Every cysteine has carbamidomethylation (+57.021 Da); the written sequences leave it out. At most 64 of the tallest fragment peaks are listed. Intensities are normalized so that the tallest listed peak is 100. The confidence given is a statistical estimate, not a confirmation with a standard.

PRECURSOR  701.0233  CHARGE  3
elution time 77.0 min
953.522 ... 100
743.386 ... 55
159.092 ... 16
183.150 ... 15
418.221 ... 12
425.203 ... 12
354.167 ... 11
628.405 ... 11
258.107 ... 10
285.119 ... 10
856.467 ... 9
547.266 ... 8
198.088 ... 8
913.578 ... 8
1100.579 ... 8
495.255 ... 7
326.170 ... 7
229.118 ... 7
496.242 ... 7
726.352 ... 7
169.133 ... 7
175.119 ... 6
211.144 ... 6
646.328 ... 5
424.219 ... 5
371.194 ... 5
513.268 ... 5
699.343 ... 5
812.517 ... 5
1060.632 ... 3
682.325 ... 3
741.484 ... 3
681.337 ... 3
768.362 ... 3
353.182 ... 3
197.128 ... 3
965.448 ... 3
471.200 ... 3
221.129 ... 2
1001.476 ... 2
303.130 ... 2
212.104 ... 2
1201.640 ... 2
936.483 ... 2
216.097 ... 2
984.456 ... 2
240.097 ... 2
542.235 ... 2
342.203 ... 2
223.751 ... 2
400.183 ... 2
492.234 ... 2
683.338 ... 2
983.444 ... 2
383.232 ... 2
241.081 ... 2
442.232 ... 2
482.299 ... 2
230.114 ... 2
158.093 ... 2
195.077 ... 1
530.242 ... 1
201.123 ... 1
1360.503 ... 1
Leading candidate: QEIAAWSNTFPLPVEGWR (prob. 99%)
Chemical formula: C98H141N25O27
Calculated mass: 2100.0429 Da
Cleavages seen: 14 of 17
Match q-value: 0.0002
Protein's organism: Sordaria macrospora
What each peak is: y_1-NH3 158.093, imm W 159.092, internal PV-CO 169.133, y_1 175.119, internal PL-CO 183.150, internal PV 197.128, internal NT-H2O 198.088, internal VE-CO 201.123, internal PL 211.144, internal NT 216.097, internal VE 229.118, a_2 230.114, b_2-H2O 240.097, b_2-NH3 241.081, b_2 258.107, internal SNT-H2O 285.119, internal SNT 303.130, internal PVE 326.170, b_3-H2O 353.182, b_3-NH3 354.167, b_3 371.194, y_3 418.221, b_4-H2O 424.219, b_4-NH3 425.203, b_4 442.232, b_5-H2O 495.255, b_5-NH3 496.242, b_5 513.268, y_4-NH3 530.242, y_4 547.266, y_5 646.328, b_6-H2O 681.337, b_6-NH3 682.325, b_6 699.343, y_6-NH3 726.352, y_6 743.386, b_7-H2O 768.362, y_7 856.467, y_8-NH3 936.483, y_8 953.522, b_9-H2O 983.444, b_9-NH3 984.456, b_9 1001.476, y_9 1100.579, y_10 1201.640

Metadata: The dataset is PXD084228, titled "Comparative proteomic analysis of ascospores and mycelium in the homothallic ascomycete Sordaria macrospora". The sample originates from Sordaria macrospora. Recorded for this sample: genotype: wild type; medium: SWG medium. Protease: trypsin. The mass spectrometer used was Q Exactive HF, with HCD as the fragmentation method.